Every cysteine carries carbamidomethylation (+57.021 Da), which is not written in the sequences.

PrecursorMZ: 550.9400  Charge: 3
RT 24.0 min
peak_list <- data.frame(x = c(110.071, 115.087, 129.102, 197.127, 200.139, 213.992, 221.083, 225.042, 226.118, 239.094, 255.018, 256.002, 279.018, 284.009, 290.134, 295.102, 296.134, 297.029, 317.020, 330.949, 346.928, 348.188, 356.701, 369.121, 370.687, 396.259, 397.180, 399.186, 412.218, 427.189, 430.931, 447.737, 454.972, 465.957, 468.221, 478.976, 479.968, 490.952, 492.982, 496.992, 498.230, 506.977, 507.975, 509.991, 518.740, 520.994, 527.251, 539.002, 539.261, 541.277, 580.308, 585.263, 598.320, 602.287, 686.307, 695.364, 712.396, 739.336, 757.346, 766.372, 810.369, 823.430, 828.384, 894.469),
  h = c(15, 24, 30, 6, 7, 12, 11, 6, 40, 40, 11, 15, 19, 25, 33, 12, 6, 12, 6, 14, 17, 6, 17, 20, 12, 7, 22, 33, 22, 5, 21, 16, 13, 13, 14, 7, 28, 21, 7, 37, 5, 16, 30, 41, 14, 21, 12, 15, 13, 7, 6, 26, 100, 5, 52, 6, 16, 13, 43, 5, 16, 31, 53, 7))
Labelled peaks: 110.071 Imm-H, 197.127 internal PV, 200.139 b2, 226.118 internal PQ, 290.134 y3, 296.134 internal SAH, 348.188 b7^2, 396.259 b4, 397.180 internal TSAH, 399.186 internal PVSD, 412.218 b8^2, 427.189 y4, 447.737 b9^2, 498.230 y5, 518.740 y11-17^2, 527.251 y11^2, 580.308 b6-18, 585.263 y6, 598.320 b6, 686.307 y7, 695.364 b7, 739.336 y8-18, 757.346 y8, 810.369 y9-18, 823.430 b8, 828.384 y9, 894.469 b9
Assignment: KAPVSDPQAATSAHPSS (confidence 0.99)
Molecular formula: C69H111N21O26 | Theoretical neutral mass: 1649.8009 Da | Matched intensity: 49% | Protein match: SPRY domain-containing SOCS box protein 3 (SPSB3, Q6PJ21) | Organism: Homo sapiens | Neutral mass: 1649.798 Da | Order taken from the database: K1-A2, P3-V4, S5-D6, P15-S17

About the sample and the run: The sample analysed here came from Homo sapiens. Fragmented by HCD.